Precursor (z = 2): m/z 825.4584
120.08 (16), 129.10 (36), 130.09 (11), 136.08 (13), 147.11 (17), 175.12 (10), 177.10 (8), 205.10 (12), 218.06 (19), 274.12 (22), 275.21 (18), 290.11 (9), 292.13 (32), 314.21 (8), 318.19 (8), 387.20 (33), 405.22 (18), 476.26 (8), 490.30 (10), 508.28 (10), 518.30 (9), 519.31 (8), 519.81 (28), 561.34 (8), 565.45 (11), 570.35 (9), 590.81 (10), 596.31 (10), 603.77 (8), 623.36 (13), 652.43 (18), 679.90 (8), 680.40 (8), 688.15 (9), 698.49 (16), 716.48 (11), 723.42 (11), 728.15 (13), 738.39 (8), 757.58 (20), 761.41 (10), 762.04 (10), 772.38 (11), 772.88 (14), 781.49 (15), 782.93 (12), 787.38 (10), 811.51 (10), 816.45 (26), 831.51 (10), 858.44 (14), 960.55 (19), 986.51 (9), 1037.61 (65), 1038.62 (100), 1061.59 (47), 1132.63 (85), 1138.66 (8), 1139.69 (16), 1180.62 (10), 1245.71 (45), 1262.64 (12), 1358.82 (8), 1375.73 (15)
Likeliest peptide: GFSLLATEDKEALKK (prob. 99%)
Calculated monoisotopic mass: 1648.9036 Da | Explained intensity: 51% | Bond coverage: 12 of 14 | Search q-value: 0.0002 | Source protein: Poly [ADP-ribose] polymerase 1 (PARP1, P09874) | Species: Homo sapiens | Measured neutral mass: 1648.902 Da | Order taken from the database: G1-F2, K10-E11
Interpreted peaks:
120.08 16 imm F
129.10 36 y1-H2O
130.09 11 y1-NH3
136.08 13 n/a
147.11 17 y1
175.12 10 n/a
177.10 8 a2
205.10 12 b2
218.06 19 n/a
274.12 22 b3-H2O
275.21 18 y2
290.11 9 n/a
292.13 32 b3
314.21 8 internal-SLL
318.19 8 n/a
387.20 33 b4-H2O
405.22 18 b4
476.26 8 n/a
490.30 10 a5
508.28 10 n/a
518.30 9 b5
519.31 8 n/a
519.81 28 n/a
561.34 8 n/a
565.45 11 n/a
570.35 9 n/a
590.81 10 n/a
596.31 10 b11++
603.77 8 n/a
623.36 13 y11++
652.43 18 n/a
679.90 8 y12++
680.40 8 y12++ 13C
688.15 9 n/a
698.49 16 n/a
716.48 11 y6
723.42 11 y13++
728.15 13 n/a
738.39 8 n/a
757.58 20 n/a
761.41 10 n/a
762.04 10 n/a
772.38 11 n/a
772.88 14 n/a
781.49 15 n/a
782.93 12 n/a
787.38 10 n/a
811.51 10 n/a
816.45 26 precursor-H2O++
831.51 10 y7
858.44 14 n/a
960.55 19 y8
986.51 9 n/a
1037.61 65 n/a
1038.62 100 n/a
1061.59 47 y9
1132.63 85 y10
1138.66 8 n/a
1139.69 16 n/a
1180.62 10 n/a
1245.71 45 y11
1262.64 12 b12
1358.82 8 y12
1375.73 15 b13

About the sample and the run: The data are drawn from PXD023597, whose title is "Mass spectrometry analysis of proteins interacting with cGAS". Sample source (organism): Homo sapiens. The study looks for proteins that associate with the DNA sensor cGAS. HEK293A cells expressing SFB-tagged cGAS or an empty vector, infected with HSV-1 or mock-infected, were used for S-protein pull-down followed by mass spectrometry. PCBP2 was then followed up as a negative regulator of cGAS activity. The sample: strain: HEK293A; material: cell lysate immunoprecipitate; extract: S-protein agarose pull-down, SDS-PAGE gel slices, trypsin digest. Digestion was done with trypsin. Spectra were recorded on LTQ Orbitrap Elite using HCD fragmentation.